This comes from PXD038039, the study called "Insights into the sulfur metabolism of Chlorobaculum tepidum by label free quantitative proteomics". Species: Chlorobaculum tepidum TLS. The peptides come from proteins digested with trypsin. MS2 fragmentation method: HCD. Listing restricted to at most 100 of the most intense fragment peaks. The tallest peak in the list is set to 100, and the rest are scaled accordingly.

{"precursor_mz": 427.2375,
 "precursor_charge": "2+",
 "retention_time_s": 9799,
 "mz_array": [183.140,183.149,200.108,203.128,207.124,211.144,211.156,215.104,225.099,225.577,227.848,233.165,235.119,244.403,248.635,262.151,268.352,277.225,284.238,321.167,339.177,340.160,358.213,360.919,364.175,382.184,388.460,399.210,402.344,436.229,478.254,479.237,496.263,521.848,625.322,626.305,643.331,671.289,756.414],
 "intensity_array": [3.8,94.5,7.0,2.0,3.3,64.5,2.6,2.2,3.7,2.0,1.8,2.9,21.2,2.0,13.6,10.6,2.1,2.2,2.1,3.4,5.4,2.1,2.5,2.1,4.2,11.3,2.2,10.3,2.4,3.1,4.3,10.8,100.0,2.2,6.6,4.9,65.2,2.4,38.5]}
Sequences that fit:
  PLFPHSR, very high, 99%
Modified residues: none
Precursor mass error: -0.2 ppm
Bond coverage: 5 of 6
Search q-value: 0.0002
Organism: Chlorobaculum tepidum
Cleavage: one end was not made by the enzyme
Order not shown by the fragments: S6-R7
Ion assignments: a2 183.149, internal PH-28 207.124, b2 211.144, internal HS 225.099, internal PH 235.119, y4^2+ 248.635, y2 262.151, b3 358.213, y3-17 382.184, y3 399.210, y4-18 478.254, y4-17 479.237, y4 496.263, y5-18 625.322, y5-17 626.305, y5 643.331, y6 756.414